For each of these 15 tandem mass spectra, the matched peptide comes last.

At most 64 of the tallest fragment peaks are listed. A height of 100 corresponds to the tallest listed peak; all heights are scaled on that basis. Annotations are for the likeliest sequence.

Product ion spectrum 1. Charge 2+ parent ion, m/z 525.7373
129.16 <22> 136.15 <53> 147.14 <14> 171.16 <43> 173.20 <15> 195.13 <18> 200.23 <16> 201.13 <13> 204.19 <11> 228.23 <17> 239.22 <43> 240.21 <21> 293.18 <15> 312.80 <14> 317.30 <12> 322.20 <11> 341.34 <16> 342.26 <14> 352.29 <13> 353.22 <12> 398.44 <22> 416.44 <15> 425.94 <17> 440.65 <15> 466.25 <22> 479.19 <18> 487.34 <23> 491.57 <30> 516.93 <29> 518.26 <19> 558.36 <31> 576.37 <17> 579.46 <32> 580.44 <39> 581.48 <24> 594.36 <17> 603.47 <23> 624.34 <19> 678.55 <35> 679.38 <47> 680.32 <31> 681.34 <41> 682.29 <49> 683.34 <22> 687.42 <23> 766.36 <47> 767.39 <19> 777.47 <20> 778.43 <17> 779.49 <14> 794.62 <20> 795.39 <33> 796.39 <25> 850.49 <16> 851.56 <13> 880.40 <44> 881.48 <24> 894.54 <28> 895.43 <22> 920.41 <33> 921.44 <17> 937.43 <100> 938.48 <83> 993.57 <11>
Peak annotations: 937.43 is y7, 679.38 is y4, 766.36 is y5, 880.40 is y6, 171.16 is b2, 516.93 is precursor-H2O(2+), 881.48 is y6+i, 767.39 is y5+i, 322.20 is y2
Suggested sequence: LGNSC[+125.0477]EFR, 0.90
Species: Homo sapiens; Precursor neutral mass: 1049.460 Da

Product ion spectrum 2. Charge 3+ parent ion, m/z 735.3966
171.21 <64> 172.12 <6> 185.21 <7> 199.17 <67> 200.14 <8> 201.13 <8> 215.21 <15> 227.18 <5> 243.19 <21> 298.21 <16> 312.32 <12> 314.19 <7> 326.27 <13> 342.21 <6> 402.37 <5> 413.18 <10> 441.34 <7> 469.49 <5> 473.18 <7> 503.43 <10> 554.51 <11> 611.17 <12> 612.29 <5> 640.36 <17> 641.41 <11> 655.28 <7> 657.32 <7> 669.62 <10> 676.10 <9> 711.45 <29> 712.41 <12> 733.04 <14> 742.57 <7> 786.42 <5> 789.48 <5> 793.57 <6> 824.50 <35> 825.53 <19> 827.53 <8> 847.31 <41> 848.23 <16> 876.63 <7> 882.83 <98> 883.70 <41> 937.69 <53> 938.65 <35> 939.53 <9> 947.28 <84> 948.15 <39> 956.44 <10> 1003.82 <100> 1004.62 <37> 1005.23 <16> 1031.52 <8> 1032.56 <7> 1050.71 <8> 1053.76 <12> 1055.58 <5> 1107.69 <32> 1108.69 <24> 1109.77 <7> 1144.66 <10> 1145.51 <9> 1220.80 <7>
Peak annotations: 1003.82 is y17(2+), 882.83 is y15(2+), 947.28 is y16(2+), 199.17 is b2, 171.21 is a2, 937.69 is y8, 847.31 is y14(2+), 824.50 is y7, 938.65 is y8+i, 1107.69 is y10, 711.45 is y6, 1108.69 is y10+i, 825.53 is y7+i, 640.36 is y5, 733.04 is y13(2+), 312.32 is b3, 611.17 is y11(2+), 554.51 is y10(2+), 956.44 is a8, 503.43 is y4, 669.62 is y17(3+), 1050.71 is y9, 441.34 is b4, 1220.80 is y11, 402.37 is y3, 469.49 is y8(2+)
Suggested sequence: VVIEAC[+125.0477]DELGIILAHTNLR, 0.90
Species: Homo sapiens; Precursor neutral mass: 2203.168 Da

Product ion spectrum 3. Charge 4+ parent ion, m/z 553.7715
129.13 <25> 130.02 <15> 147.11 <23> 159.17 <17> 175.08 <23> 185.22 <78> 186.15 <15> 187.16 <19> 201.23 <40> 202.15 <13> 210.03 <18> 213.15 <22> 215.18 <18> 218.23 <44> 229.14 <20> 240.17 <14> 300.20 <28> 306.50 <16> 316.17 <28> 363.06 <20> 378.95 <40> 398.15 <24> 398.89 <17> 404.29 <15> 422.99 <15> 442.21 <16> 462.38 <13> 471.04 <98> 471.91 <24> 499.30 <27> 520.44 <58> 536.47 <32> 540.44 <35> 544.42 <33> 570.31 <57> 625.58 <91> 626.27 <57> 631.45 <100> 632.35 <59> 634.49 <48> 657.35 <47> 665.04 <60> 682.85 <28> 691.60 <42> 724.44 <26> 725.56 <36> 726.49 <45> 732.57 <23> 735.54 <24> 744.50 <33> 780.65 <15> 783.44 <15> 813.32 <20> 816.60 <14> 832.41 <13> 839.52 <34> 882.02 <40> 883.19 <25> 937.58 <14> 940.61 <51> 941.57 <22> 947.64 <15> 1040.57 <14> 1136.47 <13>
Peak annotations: 471.04 is y8(2+), 520.44 is y9(2+), 570.31 is b6, 940.61 is y8, 634.49 is y10(2+), 657.35 is b7, 691.60 is y11(2+), 839.52 is y7, 744.50 is b8, 499.30 is b5, 724.44 is y6, 175.08 is y1, 941.57 is y8+i, 363.06 is y6(2+), 306.50 is y5(2+), 442.21 is b4
Suggested sequence: KPTDGASSSNC[+125.0477]VTDISHLVR, 0.90
Species: Homo sapiens; Precursor neutral mass: 2211.057 Da

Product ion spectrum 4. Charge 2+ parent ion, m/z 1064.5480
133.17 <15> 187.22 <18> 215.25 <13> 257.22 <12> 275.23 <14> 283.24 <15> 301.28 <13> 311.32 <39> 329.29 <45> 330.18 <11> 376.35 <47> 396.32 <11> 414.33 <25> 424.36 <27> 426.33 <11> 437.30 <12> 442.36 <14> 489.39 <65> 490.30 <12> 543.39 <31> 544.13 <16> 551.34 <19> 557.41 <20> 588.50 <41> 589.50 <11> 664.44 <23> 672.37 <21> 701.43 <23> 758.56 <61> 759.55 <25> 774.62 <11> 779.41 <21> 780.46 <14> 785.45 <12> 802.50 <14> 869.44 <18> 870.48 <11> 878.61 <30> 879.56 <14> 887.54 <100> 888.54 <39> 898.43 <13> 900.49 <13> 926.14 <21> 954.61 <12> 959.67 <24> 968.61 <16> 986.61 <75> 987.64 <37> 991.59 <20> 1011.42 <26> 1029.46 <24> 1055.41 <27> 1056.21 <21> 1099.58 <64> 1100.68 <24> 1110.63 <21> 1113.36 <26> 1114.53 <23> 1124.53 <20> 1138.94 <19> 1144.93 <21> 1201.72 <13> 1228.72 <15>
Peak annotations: 887.54 is y8, 986.61 is y9, 489.39 is y4, 1099.58 is y10, 758.56 is y7, 376.35 is y3, 329.29 is b4, 588.50 is y5, 311.32 is b4-H2O, 888.54 is y8+i, 987.64 is y9+i, 424.36 is b5-H2O, 1011.42 is b9-H2O, 759.55 is y7+i, 414.33 is a5, 1029.46 is b9, 1100.68 is y10+i, 701.43 is y6, 672.37 is b7, 1124.53 is b10-H2O, 557.41 is b6, 968.61 is y9-H2O, 1228.72 is y11, 275.23 is y2, 442.36 is b5, 301.28 is a4, 900.49 is b8 or y15(2+), 490.30 is y4+i, 257.22 is y2-H2O, 589.50 is y5+i
Suggested sequence: LGGTIDDC[+125.0477]ELVEGLVLTQK, 0.90
Species: Homo sapiens; Precursor neutral mass: 2127.081 Da

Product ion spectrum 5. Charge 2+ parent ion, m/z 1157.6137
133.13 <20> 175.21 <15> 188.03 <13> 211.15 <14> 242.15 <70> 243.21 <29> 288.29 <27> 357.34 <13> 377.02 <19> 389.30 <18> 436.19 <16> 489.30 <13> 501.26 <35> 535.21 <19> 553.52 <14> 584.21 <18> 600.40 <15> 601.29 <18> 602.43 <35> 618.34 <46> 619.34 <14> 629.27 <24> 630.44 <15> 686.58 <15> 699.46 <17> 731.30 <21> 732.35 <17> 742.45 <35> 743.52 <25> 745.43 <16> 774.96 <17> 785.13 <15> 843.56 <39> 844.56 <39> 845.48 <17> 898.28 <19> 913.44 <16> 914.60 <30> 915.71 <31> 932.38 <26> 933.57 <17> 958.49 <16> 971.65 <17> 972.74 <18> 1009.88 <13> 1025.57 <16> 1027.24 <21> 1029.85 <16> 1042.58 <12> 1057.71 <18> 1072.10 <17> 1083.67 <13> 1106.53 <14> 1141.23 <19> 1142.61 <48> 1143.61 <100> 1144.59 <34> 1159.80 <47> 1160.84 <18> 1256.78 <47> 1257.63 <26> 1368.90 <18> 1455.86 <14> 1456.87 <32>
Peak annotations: 242.15 is b2, 1142.61 is y9, 618.34 is b5, 843.56 is y7, 501.26 is y4, 742.45 is y6, 914.60 is y8, 288.29 is y2, 629.27 is y5, 731.30 is b6, 1368.90 is y11, 601.29 is b5-NH3, 389.30 is b3, 175.21 is y1, 600.40 is b5-H2O, 1455.86 is y12, 619.34 is b5+i, 1042.58 is b9-NH3
Suggested sequence: IQFNDLQSLLC[+125.0477]ATLQNVLR, 0.90
Species: Homo sapiens; Precursor neutral mass: 2313.213 Da

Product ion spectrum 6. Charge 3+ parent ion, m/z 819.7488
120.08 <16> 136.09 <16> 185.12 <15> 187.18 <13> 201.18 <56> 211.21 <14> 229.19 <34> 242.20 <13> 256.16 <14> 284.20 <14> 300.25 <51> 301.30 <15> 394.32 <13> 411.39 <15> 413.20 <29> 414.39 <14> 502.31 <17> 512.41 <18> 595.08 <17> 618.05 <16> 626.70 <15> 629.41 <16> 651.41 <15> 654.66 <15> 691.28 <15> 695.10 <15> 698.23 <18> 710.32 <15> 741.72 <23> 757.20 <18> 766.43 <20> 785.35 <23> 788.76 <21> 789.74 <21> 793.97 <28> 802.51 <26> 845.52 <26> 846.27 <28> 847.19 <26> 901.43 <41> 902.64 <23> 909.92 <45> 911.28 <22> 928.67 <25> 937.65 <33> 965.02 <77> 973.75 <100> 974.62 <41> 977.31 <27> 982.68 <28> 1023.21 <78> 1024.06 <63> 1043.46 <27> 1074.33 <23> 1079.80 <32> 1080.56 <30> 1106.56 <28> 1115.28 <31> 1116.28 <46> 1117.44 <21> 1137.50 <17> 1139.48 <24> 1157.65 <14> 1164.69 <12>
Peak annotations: 973.75 is y15(2+), 1023.21 is y16(2+), 201.18 is a2, 300.25 is b3, 1116.28 is y8, 909.92 is y14(2+), 229.19 is b2, 1079.80 is y17(2+), 1115.28 is y18(2+), 413.20 is b4, 845.52 is y13(2+), 785.35 is b13(2+), 788.76 is y12(2+), 1117.44 is y8+i, 512.41 is b5, 502.31 is y4, 120.08 is imm(F), 211.21 is b2-H2O, 1157.65 is b10
Suggested sequence: DIALVQQLFEALC[+125.0477]KEEPETR, 0.90
Species: Homo sapiens; Precursor neutral mass: 2456.225 Da

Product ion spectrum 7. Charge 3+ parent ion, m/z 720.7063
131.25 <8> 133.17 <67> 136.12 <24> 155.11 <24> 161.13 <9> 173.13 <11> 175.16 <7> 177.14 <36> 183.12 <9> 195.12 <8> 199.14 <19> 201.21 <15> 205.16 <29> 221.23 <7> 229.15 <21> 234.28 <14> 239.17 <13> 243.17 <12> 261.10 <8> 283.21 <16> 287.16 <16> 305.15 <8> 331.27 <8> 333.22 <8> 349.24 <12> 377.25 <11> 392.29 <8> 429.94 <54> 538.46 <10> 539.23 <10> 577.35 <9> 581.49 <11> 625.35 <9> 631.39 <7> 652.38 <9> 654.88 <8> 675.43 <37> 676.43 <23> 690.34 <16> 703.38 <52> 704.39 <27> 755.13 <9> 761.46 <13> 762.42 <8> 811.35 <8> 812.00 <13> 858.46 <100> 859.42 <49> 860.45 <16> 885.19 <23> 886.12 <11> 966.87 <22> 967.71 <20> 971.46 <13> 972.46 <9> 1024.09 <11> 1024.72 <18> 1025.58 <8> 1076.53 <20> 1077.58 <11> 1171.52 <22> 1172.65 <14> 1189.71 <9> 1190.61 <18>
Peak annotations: 858.46 is y7, 429.94 is y7(2+), 859.42 is y7+i, 136.12 is imm(Y), 885.19 is y15(2+), 966.87 is y16(2+), 229.15 is b2, 1076.53 is b9, 690.34 is y5, 201.21 is a2, 234.28 is y2, 761.46 is y6, 971.46 is y8, 349.24 is y3, 1077.58 is b9+i, 1024.09 is y17(2+), 539.23 is b4, 972.46 is y8+i, 1189.71 is b10, 577.35 is y4, 755.13 is y13(2+), 652.38 is b5, 762.42 is y6+i, 811.35 is y14(2+), 654.88 is y11(2+), 392.29 is b3, 175.16 is y3(2+)
Suggested sequence: LDYFLLSHSLLPALC[+125.0477]DSK, 0.90
Species: Homo sapiens; Precursor neutral mass: 2159.097 Da

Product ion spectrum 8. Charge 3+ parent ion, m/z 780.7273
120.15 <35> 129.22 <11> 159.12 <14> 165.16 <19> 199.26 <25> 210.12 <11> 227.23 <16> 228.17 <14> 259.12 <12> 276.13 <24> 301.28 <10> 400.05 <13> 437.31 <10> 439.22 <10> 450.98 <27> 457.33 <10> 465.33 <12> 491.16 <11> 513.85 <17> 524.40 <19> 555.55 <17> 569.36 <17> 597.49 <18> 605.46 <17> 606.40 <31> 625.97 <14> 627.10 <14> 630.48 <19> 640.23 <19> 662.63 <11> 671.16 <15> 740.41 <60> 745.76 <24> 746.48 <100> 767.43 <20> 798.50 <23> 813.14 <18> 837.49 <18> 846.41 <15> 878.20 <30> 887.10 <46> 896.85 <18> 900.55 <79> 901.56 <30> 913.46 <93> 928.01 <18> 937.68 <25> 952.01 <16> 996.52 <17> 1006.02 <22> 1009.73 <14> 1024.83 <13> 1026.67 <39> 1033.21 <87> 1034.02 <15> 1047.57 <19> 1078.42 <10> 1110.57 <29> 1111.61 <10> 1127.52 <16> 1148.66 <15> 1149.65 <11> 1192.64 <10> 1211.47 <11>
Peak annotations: 1033.21 is y19(2+), 900.55 is y9, 120.15 is imm(F), 901.56 is y9+i, 450.98 is y9(2+), 276.13 is b2, 524.40 is y10(2+), 1047.57 is y10, 813.14 is b14(2+), 837.49 is y17(2+) or b6, 1148.66 is y11, 259.12 is b2-NH3, 1149.65 is y11+i, 1192.64 is b10, 439.22 is b3
Suggested sequence: FQYC[+125.0477]VAVGAQTFPSVSAPSKK, 0.90
Species: Homo sapiens; Precursor neutral mass: 2339.160 Da

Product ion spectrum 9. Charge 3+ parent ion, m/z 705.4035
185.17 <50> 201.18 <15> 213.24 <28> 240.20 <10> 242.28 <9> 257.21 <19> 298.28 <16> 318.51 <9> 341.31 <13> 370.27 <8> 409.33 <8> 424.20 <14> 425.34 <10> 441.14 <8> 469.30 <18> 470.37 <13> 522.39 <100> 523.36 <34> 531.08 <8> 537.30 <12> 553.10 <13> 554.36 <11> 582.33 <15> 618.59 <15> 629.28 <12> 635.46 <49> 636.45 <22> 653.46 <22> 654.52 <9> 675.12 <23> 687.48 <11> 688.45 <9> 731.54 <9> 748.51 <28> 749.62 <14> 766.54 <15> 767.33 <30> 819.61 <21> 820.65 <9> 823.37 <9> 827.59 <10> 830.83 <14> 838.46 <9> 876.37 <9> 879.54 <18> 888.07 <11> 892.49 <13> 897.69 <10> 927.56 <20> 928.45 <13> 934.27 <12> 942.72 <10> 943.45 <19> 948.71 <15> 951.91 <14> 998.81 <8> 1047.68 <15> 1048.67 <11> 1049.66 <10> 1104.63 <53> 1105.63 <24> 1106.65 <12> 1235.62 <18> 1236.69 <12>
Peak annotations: 522.39 is y4, 1104.63 is y9, 185.17 is a2, 635.46 is y5, 523.36 is y4+i, 767.33 is y13(2+), 213.24 is b2, 748.51 is y6, 1105.63 is y9+i, 675.12 is y11(2+) or b12-H2O(2+), 653.46 is b6, 819.61 is y7, 879.54 is b8, 1235.62 is y10, 469.30 is b4, 766.54 is b7, 618.59 is y10(2+), 1047.68 is y8, 582.33 is b5, 749.62 is y6+i, 951.91 is y16(2+), 341.31 is b3, 553.10 is y9(2+), 1236.69 is y10+i, 1048.67 is y8+i, 425.34 is y3, 654.52 is b6+i, 820.65 is y7+i
Suggested sequence: IVQQIAILMGC[+125.0477]AILPHLR, 0.90
Species: Homo sapiens; Precursor neutral mass: 2113.189 Da

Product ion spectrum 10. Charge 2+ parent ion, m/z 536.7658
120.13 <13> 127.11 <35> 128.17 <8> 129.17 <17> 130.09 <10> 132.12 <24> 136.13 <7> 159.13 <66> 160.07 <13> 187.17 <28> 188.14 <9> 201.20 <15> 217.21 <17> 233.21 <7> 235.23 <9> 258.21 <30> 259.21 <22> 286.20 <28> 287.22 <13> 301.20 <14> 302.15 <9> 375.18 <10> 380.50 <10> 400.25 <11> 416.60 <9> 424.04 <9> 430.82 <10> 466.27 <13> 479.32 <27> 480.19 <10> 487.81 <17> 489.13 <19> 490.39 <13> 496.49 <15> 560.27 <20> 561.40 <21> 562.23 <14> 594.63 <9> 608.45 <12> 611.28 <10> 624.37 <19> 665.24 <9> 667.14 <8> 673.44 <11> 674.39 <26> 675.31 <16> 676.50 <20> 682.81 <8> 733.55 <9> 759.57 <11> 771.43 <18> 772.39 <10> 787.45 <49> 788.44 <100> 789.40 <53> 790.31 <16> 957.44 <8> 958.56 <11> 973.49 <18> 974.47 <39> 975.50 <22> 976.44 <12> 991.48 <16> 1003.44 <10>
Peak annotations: 159.13 is imm(W), 787.45 is y6, 258.21 is a2, 286.20 is b2, 560.27 is y4, 489.13 is y3, 973.49 is y7, 129.17 is y1-H2O, 673.44 is y5, 400.25 is b3, 375.18 is y2
Suggested sequence: VWNLANC[+125.0477]K, 0.90
Species: Homo sapiens; Precursor neutral mass: 1071.517 Da

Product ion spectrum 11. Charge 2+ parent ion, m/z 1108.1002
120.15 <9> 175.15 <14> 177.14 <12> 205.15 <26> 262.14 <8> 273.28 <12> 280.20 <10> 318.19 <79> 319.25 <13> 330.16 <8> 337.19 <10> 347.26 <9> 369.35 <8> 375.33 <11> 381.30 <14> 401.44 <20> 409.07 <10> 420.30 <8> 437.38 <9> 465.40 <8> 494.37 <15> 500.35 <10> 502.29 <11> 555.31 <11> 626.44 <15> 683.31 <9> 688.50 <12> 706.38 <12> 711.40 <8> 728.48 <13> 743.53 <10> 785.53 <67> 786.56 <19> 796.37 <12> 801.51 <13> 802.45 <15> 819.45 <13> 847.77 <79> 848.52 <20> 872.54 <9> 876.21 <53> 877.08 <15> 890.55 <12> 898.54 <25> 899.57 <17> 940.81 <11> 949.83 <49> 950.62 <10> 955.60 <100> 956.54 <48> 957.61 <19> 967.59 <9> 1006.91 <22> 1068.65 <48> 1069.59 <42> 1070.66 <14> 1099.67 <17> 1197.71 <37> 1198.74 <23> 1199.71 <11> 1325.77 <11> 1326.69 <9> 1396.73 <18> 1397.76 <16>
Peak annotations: 955.60 is y8, 318.19 is b3, 847.77 is y15(2+), 785.53 is y6, 876.21 is y16(2+), 949.83 is y17(2+), 956.54 is y8+i, 1068.65 is y9, 1197.71 is y10, 205.15 is b2, 898.54 is y7, 1198.74 is y10+i, 401.44 is y3, 786.56 is y6+i, 1396.73 is y12, 899.57 is y7+i, 1397.76 is y12+i, 494.37 is a5, 175.15 is y1, 819.45 is b8, 728.48 is y5, 801.51 is b8-H2O, 890.55 is b9, 177.14 is a2, 706.38 is b7, 1325.77 is y11, 500.35 is y4, 1326.69 is y11+i, 872.54 is b9-H2O, 437.38 is a4, 120.15 is imm(F), 711.40 is y5-NH3, 465.40 is b4
Suggested sequence: GFLFGPSLAQELGLGC[+125.0477]VLIR, 0.90
Species: Homo sapiens; Precursor neutral mass: 2214.186 Da

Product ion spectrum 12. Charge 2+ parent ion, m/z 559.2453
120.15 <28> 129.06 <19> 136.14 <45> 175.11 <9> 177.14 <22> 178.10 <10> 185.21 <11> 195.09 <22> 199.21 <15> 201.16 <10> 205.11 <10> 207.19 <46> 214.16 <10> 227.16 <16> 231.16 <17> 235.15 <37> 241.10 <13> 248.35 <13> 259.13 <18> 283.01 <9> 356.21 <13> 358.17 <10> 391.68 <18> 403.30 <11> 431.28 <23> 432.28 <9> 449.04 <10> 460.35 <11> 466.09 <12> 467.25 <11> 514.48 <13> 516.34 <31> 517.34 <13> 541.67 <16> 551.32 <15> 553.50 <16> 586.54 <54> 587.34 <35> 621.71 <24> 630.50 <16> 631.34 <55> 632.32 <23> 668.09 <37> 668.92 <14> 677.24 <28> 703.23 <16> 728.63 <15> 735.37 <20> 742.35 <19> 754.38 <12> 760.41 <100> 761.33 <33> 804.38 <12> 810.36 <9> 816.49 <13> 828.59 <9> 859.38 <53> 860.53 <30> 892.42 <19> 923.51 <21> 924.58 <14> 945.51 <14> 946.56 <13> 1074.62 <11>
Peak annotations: 760.41 is y5, 631.34 is y4, 859.38 is y6, 761.33 is y5+i, 516.34 is y3, 860.53 is y6+i, 632.32 is y4+i, 742.35 is y5-H2O, 259.13 is b2, 231.16 is a2, 517.34 is y3+i, 241.10 is b2-H2O, 403.30 is y2, 358.17 is b3, 175.11 is y1
Suggested sequence: EEVEDLC[+125.0477]R, 0.90
Species: Homo sapiens; Precursor neutral mass: 1116.476 Da

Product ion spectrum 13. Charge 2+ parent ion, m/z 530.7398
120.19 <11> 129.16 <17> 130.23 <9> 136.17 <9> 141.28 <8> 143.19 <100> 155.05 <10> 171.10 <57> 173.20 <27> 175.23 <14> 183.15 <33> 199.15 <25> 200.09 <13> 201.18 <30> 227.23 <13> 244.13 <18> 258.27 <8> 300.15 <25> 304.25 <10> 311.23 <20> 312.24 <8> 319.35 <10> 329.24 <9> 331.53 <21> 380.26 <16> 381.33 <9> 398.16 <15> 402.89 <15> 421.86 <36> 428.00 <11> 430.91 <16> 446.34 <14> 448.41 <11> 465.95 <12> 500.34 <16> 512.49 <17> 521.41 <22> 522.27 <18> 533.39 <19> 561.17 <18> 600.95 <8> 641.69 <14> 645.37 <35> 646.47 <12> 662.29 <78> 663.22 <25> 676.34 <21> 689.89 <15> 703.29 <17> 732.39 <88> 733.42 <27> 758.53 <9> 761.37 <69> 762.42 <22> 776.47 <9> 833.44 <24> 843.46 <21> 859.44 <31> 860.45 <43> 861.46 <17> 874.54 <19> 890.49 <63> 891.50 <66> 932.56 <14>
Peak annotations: 732.39 is y5, 860.45 is y6, 645.37 is y4, 183.15 is b2-H2O, 201.18 is b2, 173.20 is a2, 733.42 is y5+i, 843.46 is y6-NH3, 311.23 is b3-H2O, 861.46 is y6+i, 430.91 is y6(2+), 398.16 is b4-H2O, 175.23 is y1, 646.47 is y4+i, 304.25 is y2, 329.24 is b3
Suggested sequence: EAQSIC[+125.0477]ER, 0.90
Precursor neutral mass: 1059.465 Da

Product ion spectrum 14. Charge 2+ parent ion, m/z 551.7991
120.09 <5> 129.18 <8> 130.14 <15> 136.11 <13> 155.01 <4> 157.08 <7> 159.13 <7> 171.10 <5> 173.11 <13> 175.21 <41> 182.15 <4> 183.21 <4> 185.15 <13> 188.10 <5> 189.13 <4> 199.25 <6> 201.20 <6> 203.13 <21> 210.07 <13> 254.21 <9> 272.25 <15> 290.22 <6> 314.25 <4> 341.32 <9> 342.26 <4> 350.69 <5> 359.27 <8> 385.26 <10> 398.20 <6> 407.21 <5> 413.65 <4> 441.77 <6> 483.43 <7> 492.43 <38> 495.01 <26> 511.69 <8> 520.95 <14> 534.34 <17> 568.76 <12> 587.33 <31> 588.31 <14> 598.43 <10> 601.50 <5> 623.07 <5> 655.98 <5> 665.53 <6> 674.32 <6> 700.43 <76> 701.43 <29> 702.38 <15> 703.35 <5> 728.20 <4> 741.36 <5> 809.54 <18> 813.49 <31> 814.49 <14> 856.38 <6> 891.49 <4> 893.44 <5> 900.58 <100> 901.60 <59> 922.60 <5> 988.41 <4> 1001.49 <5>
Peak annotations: 900.58 is y7, 700.43 is y5, 901.60 is y7+i, 175.21 is y1, 492.43 is y8-H2O(2+), 587.33 is y4, 813.49 is y6, 701.43 is y5+i, 203.13 is b2, 272.25 is b3-H2O, 814.49 is y6+i, 588.31 is y4+i, 185.15 is b2-H2O, 385.26 is b4-H2O, 341.32 is y3-H2O, 359.27 is y3, 157.08 is y1-H2O, 290.22 is b3, 350.69 is y5(2+), 1001.49 is y8
Suggested sequence: TTSILC[+125.0477]LAR, 0.90
Species: Homo sapiens; Precursor neutral mass: 1101.584 Da

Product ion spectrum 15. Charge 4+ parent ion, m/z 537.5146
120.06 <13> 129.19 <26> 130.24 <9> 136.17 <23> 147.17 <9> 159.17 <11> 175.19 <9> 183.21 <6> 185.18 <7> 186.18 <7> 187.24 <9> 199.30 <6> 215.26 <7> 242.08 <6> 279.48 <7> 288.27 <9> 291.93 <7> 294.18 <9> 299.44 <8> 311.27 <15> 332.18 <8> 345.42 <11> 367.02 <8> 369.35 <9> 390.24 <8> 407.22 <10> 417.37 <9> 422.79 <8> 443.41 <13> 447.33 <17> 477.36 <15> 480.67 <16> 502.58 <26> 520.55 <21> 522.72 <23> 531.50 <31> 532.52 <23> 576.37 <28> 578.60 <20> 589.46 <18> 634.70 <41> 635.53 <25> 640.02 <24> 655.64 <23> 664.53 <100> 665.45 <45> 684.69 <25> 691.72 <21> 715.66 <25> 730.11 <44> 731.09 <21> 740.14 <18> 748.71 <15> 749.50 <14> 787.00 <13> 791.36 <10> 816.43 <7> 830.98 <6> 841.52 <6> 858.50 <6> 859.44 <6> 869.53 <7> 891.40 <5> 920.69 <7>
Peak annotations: 664.53 is b11(2+) or y17(3+), 730.11 is b12(2+), 576.37 is y5, 129.19 is a1 or y1-H2O, 640.02 is y11(2+), 136.17 is imm(Y), 447.33 is y4, 443.41 is b4 or b11(3+), 345.42 is y6(2+), 147.17 is y1, 332.18 is y3, 186.18 is a2, 869.53 is b7, 859.44 is y8-H2O, 841.52 is a7
Suggested sequence: RGQTC[+125.0477]VVHYTGMLEDGKK, 0.90
Species: Homo sapiens; Precursor neutral mass: 2146.029 Da

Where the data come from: The sample was sourced from Homo sapiens. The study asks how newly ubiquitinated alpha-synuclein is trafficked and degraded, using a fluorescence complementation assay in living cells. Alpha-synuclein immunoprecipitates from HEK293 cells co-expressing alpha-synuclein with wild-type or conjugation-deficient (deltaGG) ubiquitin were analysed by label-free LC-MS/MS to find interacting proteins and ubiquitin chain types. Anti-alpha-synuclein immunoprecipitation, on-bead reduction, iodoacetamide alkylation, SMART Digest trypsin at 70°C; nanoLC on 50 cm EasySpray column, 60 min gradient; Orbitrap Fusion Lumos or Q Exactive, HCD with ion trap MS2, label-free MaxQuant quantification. Cleavage enzyme: trypsin. Fragment tolerance: 0.5 m/z.